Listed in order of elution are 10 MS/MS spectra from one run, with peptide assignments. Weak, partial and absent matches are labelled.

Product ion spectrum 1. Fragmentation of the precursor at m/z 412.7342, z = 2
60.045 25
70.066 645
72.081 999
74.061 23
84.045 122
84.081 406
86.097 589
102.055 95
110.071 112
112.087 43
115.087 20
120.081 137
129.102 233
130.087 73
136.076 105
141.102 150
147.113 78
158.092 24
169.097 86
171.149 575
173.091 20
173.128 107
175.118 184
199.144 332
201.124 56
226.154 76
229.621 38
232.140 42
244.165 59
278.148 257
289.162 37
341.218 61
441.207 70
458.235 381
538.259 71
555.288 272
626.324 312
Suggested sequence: VVAPPE[Carbamidomethyl]R
Reliability: 0.70
Assigned peaks: 175.118 (y1), 458.235 (y3), 555.288 (y4), 278.148 (y4^2+), 626.324 (y5), 199.144 (b2), 158.092 (y1-17), 441.207 (y3-17), 538.259 (y4-17), 171.149 (a2), 141.102 (int. AP-28), 169.097 (int. AP), 70.066 (imm(P)), 72.081 (imm(V)), 112.087 (imm(R-17))

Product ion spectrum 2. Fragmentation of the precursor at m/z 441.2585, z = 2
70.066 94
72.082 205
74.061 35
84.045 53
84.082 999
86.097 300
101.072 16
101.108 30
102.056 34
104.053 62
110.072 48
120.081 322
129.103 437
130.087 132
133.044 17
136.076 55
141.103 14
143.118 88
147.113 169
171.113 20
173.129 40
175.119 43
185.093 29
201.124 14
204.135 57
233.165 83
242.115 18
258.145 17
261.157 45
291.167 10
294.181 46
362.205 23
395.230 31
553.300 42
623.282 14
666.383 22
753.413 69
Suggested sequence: KSLGTTFK
Reliability: 0.90
Calculated monoisotopic mass: 880.5018 Da
Assigned peaks: 147.113 (y1), 294.181 (y2), 395.230 (y3), 553.300 (y5), 666.383 (y6), 753.413 (y7), 129.103 (y1-18), 130.087 (y1-17), 101.108 (a1), 258.145 (int. SLG), 74.061 (imm(T)), 84.082 (imm(K-17)), 86.097 (imm(L/I)), 120.081 (imm(F))

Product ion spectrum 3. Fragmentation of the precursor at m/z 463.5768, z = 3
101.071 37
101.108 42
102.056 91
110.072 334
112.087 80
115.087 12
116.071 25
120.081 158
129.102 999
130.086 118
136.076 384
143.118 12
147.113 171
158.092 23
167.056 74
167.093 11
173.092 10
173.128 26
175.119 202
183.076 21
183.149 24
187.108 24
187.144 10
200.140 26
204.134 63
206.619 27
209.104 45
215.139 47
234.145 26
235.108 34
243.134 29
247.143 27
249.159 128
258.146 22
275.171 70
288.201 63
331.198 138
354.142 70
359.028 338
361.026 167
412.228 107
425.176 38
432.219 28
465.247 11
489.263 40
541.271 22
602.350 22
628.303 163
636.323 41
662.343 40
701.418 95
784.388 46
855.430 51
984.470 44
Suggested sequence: KYIEAGVSEH[Carbamidomethyl]AK
Reliability: 0.30
Close rivals: KYIEAGVSEHAK[Carbamidomethyl] - 0.30
Localization is not certain.
Assigned peaks (top candidate): 147.113 (y1), 412.228 (y3), 206.619 (y3^2+), 541.271 (y4), 628.303 (y5), 784.388 (y7), 855.430 (y8), 984.470 (y9), 662.343 (b6), 129.102 (y1-18), 130.086 (y1-17), 200.140 (y2-18), 101.108 (a1), 102.056 (imm(E)), 110.072 (imm(H)), 136.076 (imm(Y))

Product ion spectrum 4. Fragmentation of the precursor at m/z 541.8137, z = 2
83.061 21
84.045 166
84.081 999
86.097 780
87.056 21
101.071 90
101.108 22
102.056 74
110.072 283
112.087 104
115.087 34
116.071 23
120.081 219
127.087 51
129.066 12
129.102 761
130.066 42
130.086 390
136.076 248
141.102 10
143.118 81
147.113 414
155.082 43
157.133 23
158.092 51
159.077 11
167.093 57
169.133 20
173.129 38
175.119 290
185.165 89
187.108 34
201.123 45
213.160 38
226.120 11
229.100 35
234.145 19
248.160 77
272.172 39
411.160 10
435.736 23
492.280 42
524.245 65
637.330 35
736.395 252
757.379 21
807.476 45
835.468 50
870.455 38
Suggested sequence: VLIHTD[Carbamidomethyl]VTK
Reliability: 0.40
Close rivals: VLIH[Carbamidomethyl]TDVTK - 0.35
Localization is not certain.
Assigned peaks (top candidate): 147.113 (y1), 248.160 (y2), 757.379 (y6), 870.455 (y7), 435.736 (y7^2+), 492.280 (y8^2+), 213.160 (b2), 736.395 (b6), 835.468 (b7), 129.102 (y1-18), 130.086 (y1-17), 185.165 (a2), 411.160 (int. HTD[Carbamidomethyl]), 524.245 (int. IHTD[Carbamidomethyl]), 84.081 (imm(K-17)), 86.097 (imm(L/I)), 101.108 (imm(K)), 110.072 (imm(H))

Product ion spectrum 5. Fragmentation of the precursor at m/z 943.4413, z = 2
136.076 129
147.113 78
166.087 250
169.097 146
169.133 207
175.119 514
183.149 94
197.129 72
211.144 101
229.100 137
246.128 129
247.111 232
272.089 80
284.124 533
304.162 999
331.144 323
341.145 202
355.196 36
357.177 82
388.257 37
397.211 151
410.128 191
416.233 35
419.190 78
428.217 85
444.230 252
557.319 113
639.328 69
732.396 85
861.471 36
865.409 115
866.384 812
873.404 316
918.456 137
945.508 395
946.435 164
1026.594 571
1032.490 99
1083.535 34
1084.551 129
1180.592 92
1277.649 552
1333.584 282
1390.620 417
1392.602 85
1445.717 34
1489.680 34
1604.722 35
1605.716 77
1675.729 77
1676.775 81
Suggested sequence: LPADVGD[Carbamidomethyl]ENGETVIDER
Reliability: 0.40
Close rivals: LPADVGDE[Carbamidomethyl]NGETVIDER - 0.35
Localization is not certain.
Assigned peaks (top candidate): 175.119 (y1), 304.162 (y2), 419.190 (y3), 732.396 (y6), 918.456 (y8), 1032.490 (y9), 1333.584 (y11), 1390.620 (y12), 1489.680 (y13), 1604.722 (y14), 1675.729 (y15), 211.144 (b2), 397.211 (b4), 183.149 (a2), 284.124 (int. PAD)

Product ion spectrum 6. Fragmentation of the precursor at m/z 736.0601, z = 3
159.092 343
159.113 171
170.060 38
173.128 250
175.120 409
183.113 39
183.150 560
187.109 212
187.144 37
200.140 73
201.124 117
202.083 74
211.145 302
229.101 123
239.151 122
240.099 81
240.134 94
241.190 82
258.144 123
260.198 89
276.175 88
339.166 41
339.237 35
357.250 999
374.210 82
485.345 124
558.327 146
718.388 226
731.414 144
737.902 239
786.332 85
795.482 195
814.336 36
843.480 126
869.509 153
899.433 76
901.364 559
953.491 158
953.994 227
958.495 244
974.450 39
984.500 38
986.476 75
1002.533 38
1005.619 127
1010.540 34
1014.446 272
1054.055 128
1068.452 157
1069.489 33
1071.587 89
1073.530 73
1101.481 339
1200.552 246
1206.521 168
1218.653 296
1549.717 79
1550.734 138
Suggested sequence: VSISSNRPEDDPLYFKPIK as its M+1 isotope
Reliability: 0.90
Calculated monoisotopic mass: 2204.1477 Da
Assigned peaks: 260.198 (y2), 357.250 (y3), 485.345 (y4), 795.482 (y6), 1005.619 (y8), 953.491 (y16^2+), 187.109 (b2), 1200.552 (b11), 1218.653 (y10-17), 159.113 (a2), 374.210 (int. PLY), 953.994 (y16^2+ 13C)

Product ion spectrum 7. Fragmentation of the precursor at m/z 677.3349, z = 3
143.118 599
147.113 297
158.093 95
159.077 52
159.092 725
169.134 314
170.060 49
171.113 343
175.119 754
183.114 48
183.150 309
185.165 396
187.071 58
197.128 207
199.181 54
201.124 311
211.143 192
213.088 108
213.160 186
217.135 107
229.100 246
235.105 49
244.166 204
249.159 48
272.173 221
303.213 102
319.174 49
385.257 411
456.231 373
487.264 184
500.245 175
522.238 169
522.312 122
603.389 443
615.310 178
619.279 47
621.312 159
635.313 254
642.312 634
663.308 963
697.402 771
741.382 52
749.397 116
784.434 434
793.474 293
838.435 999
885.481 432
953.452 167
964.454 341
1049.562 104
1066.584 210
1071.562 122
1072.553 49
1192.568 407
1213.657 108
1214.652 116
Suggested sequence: [Formyl]-VRDTYPFGLDPVWHGSR
Reliability: 0.65
Close rivals: VRDT[Formyl]YPFGLDPVWHGSR - 0.15
Localization is not certain.
Assigned peaks (top candidate): 175.119 (y1), 319.174 (y3), 456.231 (y4), 642.312 (y5), 741.382 (y6), 838.435 (y7), 953.452 (y8), 500.245 (b4), 663.308 (b5), 964.454 (b8), 1192.568 (b10), 158.093 (y1-17), 635.313 (a5), 159.092 (imm(W))

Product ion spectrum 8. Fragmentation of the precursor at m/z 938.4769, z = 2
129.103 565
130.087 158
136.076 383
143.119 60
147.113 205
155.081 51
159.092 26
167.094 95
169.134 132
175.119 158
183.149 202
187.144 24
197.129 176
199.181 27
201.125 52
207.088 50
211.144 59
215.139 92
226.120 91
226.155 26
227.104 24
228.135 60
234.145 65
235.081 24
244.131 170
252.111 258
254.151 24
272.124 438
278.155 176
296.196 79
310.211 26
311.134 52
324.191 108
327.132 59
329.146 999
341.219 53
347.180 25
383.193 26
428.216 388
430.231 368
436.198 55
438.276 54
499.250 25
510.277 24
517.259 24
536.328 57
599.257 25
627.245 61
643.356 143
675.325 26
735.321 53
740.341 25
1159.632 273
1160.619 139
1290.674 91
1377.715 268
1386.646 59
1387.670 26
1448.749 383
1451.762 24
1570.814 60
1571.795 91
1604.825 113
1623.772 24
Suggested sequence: [Formyl]-SGVGVASMGVMRPELVMK
Reliability: 0.85
Calculated monoisotopic mass: 1874.9416 Da
Assigned peaks: 147.113 (y1), 278.155 (y2), 1159.632 (y10), 1290.674 (y11), 1377.715 (y12), 1448.749 (y13), 1604.825 (y15), 272.124 (b3), 329.146 (b4), 428.216 (b5), 499.250 (b6), 1386.646 (b14), 129.103 (y1-18), 130.087 (y1-17), 311.134 (b4-18), 244.131 (a3), 227.104 (int. PE), 228.135 (int. GVA)

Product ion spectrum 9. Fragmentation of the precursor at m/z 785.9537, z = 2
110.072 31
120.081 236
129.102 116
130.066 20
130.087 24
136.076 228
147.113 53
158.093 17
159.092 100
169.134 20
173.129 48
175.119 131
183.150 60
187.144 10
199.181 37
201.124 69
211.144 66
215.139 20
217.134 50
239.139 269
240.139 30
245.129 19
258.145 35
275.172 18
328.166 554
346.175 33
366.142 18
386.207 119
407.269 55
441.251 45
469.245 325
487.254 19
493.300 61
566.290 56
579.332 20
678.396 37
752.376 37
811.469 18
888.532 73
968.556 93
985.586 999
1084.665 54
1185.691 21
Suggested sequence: [Formyl]-LPFTVPPLVFSAVR
Reliability: 0.85
Calculated monoisotopic mass: 1569.8919 Da
Assigned peaks: 175.119 (y1), 579.332 (y5), 678.396 (y6), 888.532 (y8), 985.586 (y9), 493.300 (y9^2+), 1084.665 (y10), 1185.691 (y11), 239.139 (b2), 386.207 (b3), 487.254 (b4), 158.093 (y1-17), 968.556 (y9-17), 469.245 (b4-18), 211.144 (a2), 173.129 (int. TV-28), 201.124 (int. TV), 217.134 (int. PF-28), 245.129 (int. PF), 258.145 (int. SAV), 328.166 (int. PFT-18), 346.175 (int. PFT), 407.269 (int. VPPL), 120.081 (imm(F))

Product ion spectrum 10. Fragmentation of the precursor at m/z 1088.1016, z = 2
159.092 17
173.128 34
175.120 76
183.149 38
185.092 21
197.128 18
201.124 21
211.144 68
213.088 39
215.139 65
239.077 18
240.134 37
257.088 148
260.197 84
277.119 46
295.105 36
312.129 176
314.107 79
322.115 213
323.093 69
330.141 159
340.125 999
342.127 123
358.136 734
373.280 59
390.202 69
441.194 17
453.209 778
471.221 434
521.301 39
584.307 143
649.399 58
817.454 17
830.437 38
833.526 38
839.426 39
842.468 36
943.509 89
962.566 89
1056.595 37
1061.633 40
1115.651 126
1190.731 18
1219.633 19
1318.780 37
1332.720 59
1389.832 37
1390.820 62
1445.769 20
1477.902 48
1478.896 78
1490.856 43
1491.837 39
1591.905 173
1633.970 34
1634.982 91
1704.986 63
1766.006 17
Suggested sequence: [Formyl]-NNTLITTAEKVEALFELIK
Reliability: 0.90
Calculated monoisotopic mass: 2174.1835 Da
Assigned peaks: 260.197 (y2), 373.280 (y3), 649.399 (y5), 833.526 (y7), 962.566 (y8), 1061.633 (y9), 1318.780 (y11), 1389.832 (y12), 1490.856 (y13), 1591.905 (y14), 1704.986 (y15), 257.088 (b2), 358.136 (b3), 471.221 (b4), 584.307 (b5), 239.077 (b2-18), 340.125 (b3-18), 453.209 (b4-18), 839.426 (b8-18), 330.141 (a3), 197.128 (int. TL-18), 215.139 (int. TL), 277.119 (int. FE), 390.202 (int. LFE)

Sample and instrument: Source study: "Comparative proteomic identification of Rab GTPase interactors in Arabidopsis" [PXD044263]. The sample under study is from Arabidopsis thaliana. Liquid-grown seedling roots treated with NAA; DTSSP crosslinking, microsome solubilisation in CHAPS, anti-GFP magnetic bead co-IP; short SDS-PAGE, in-gel trypsin digestion; C18 nanoLC 60 min gradient, Q Exactive HF, top-12 HCD. Experimental condition: strain: Col-0; material: roots; treatment: naphthyl acetic acid; dose: 5 µM; time: 3 days after treatment (17 days growth); medium: 0.3x Murashige and Skoog, 1% sucrose, liquid; extract: anti-GFP co-immunoprecipitation of crosslinked microsomes. The sample was digested using trypsin.